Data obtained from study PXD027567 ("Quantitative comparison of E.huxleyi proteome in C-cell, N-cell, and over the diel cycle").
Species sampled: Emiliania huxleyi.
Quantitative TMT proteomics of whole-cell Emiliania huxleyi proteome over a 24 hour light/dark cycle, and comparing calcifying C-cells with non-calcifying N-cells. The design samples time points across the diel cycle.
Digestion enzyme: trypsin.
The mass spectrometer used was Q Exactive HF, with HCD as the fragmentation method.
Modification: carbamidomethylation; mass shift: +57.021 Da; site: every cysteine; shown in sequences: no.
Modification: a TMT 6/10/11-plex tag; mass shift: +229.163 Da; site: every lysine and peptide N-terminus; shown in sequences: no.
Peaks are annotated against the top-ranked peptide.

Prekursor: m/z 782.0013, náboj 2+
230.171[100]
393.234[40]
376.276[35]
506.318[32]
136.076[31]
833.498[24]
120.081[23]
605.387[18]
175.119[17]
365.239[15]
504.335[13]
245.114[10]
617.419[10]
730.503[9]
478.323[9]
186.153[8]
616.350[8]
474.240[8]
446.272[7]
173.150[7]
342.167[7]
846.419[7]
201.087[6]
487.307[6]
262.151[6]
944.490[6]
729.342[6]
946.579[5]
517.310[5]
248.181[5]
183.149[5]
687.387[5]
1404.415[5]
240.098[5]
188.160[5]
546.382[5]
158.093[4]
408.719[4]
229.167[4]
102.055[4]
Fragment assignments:
- 376.276: y1
- 504.335: y2
- 617.419: y3
- 730.503: y4
- 393.234: b1
- 506.318: b2
- 605.387: b3
- 833.498: b5
- 946.579: b6
- 487.307: y2-NH3
- 365.239: a1
- 478.323: a2
- 136.076: Imm-Y
- 230.171: intact tag
Candidates, best first:
* YLVLDILQK [confident]
Formula: C69[13C]8H129N13[15N]2O18 | Calculated mass: 1561.9849 Da | Matched intensity: 66% | Bond coverage: 7 of 8 | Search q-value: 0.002 | Residues the ladder does not order: L4-D5